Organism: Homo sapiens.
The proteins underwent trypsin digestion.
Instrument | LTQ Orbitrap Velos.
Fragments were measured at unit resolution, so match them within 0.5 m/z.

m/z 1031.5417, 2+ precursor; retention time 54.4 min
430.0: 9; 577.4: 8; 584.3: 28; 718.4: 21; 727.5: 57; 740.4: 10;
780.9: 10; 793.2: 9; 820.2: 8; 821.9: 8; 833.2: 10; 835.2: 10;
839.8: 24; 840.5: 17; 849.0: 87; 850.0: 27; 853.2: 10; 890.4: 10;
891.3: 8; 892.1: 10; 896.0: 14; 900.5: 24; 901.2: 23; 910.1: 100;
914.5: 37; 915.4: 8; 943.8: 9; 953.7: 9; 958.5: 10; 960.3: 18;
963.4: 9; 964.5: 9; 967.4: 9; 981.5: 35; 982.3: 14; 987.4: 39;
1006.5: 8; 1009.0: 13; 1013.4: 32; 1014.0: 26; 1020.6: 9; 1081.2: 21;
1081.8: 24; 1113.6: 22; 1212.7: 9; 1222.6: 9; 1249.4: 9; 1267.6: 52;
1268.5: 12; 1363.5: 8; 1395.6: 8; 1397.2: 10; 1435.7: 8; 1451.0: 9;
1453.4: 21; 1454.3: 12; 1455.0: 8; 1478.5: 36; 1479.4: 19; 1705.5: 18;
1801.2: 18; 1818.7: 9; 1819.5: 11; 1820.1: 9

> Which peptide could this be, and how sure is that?
FSMPGFKGEGPEVDVKLPK
Conf.: very high, 99%
Other contenders: none

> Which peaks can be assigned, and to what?
584.3 (y5) | 835.2 (b8-NH3) | 849.0 (y16++) | 910.1 (b17++) | 914.5 (y17++) | 958.5 (b18++ or y18++) | 963.4 (b9-H2O) | 981.5 (b9) | 982.3 (b9 isotope) | 1006.5 (y9-H2O) | 1267.6 (y12) | 1268.5 (y12 isotope) | 1363.5 (b13) | 1395.6 (y13) | 1478.5 (b14) | 1479.4 (b14 isotope) | 1818.7 (b17)